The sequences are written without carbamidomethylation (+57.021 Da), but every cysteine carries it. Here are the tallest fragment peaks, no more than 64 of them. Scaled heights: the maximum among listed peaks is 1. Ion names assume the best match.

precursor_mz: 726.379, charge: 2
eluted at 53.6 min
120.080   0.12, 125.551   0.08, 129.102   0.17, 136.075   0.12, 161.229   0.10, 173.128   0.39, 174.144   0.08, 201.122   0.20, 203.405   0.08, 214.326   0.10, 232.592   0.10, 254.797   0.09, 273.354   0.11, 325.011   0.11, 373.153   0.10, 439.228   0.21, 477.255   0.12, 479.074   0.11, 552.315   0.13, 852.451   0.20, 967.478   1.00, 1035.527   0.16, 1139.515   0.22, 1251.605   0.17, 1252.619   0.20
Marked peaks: imm. Y 136.075, a2 173.128, b2 201.122, y3 439.228, y4 552.315, y7 852.451, y8 967.478
Interpretation: SLGNLDSNVITYR
Probability correct: 90%
Also possible: nothing close
Modified residues: none | Calculated monoisotopic mass: 1450.7416 Da | Cleavages seen: 5 of 12 | Protein: PX domain-containing protein (GSPATT00031564001, A0BS16) | Residues: 67-79 | Organism: Paramecium tetraurelia

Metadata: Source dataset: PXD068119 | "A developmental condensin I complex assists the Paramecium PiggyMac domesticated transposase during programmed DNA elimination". The sample under study is from Paramecium tetraurelia. The sample was digested using trypsin. Acquisition was done on timsTOF Pro 2.